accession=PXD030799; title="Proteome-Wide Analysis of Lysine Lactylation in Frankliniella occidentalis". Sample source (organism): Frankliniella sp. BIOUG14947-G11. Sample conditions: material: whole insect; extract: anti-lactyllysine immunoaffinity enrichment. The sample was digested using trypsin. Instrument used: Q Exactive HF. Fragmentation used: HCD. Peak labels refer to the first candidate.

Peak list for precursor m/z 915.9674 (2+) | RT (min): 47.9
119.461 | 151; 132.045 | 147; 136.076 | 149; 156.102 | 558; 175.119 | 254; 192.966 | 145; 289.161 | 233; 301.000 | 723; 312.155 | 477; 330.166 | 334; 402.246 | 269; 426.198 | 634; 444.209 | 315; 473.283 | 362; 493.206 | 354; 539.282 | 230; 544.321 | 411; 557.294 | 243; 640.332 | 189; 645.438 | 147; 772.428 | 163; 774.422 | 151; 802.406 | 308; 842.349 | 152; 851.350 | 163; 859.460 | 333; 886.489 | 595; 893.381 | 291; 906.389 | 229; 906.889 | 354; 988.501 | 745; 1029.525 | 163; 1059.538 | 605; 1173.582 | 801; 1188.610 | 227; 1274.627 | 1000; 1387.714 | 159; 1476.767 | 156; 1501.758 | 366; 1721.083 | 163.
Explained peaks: {"y1": 175.119, "y2": 289.161, "y3": 402.246, "y4": 473.283, "y5": 544.321, "y7": 772.428, "y8": 859.460, "y9": 988.501, "y10": 1059.538, "y11": 1173.582, "y12": 1274.627, "y13": 1387.714, "y14": 1501.758, "b2": 330.166, "b3": 444.209, "b4": 557.294, "b2-H2O": 312.155, "b3-H2O": 426.198, "b4-H2O": 539.282, "b5-H2O": 640.332}
Top hit: EK(lac)NLTNAESEVAALNR
Confidence: 0.90
Molecular formula: C75H127N23O30
Error: +4.5 ppm
Matched intensity: 60%
Cleavages seen: 13 of 15
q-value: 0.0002
Order taken from the database: E1-K2, E10-V11